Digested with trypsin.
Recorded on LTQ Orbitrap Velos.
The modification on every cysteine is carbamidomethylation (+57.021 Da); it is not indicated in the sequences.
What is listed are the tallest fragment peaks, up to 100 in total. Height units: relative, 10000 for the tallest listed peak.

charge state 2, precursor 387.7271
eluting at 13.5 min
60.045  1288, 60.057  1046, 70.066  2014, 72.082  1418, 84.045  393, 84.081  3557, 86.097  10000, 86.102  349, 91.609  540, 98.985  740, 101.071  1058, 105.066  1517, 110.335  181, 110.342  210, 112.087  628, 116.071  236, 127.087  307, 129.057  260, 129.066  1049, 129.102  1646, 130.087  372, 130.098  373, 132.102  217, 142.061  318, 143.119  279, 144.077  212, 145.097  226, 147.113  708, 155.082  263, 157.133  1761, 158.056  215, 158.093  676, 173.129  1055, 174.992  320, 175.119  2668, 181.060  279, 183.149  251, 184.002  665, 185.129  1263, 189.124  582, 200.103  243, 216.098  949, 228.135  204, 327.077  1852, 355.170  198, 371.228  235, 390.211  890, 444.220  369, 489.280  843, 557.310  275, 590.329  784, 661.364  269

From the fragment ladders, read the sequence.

The precursor at m/z 387.7271 with charge 2+ has a neutral mass of 773.440 Da.

With water plus a proton (19.018) as the starting point, the y ladder from the C-terminus reads:
y1 175.119: +156.101 = R
y3 390.211: +215.092 = a gap, perhaps N + T, or Q + S
y4 489.280: +99.069 = V
y5 590.329: +101.049 = T
y6 661.364: +71.035 = A
Last y -> MH+ (whole peptide): 113.08 = L/I

From these steps alone: LATV[215.092]R. Leu and Ile weigh the same, so both are written L.

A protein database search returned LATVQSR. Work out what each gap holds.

215.092 Da is QS, whose residues add up to 215.091.
The whole peptide comes to 773.440 Da, against 773.440 measured.

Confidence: almost certain
Fragment ions: {"imm. S": 60.045, "imm. V": 72.082, "imm. Q-NH3": 84.045, "imm. L/I": 86.097, "imm. Q": 101.071, "imm. R-NH3": 112.087, "a2": 157.133, "y1-NH3": 158.093, "y1": 175.119, "b2": 185.129, "int(QS)": 216.098, "int(VQ)": 228.135, "y3": 390.211, "y4": 489.280, "y5": 590.329, "y6": 661.364}